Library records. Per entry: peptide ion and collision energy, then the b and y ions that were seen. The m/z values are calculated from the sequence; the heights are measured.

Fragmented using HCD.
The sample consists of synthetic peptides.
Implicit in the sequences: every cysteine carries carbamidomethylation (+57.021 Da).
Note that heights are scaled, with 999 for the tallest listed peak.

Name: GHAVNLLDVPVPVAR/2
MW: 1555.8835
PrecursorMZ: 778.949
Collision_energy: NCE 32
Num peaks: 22
175.1190 140 y1
195.0876 729 b2
246.1561 100 y2
266.1248 999 b3
365.1932 280 b4
442.2773 220 y4
479.2361 180 b5
541.3456 20 y5
592.3202 310 b6
638.3984 609 y6
646.3903 100 y12(2+)
705.4042 100 b7
737.4669 819 y7
750.4383 30 y14(2+)
820.4312 110 b8
852.4938 490 y8
919.4996 130 b9
965.5778 529 y9
1078.6619 240 y10
1192.7048 629 y11
1291.7732 330 y12
1362.8103 370 y13

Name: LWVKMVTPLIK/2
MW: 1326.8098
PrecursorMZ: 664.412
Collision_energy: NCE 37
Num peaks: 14
147.1128 370 y1
260.1969 370 y2
300.1707 999 b2
399.2391 40 b3
465.2963 40 y8(2+)
470.3337 789 y4
571.3813 190 y5
658.3745 70 b5
670.4498 140 y6
757.4429 40 b6
801.4903 400 y7
858.4906 110 b7
929.5853 370 y8
1028.6537 190 y9

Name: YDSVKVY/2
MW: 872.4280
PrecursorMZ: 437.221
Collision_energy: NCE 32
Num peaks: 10
182.0812 629 y1
279.0975 709 b2
281.1496 150 y2
366.1296 240 b3
409.2445 999 y3
508.3130 150 y4
593.2930 40 b5
595.3450 460 y5
692.3614 260 b6
710.3719 579 y6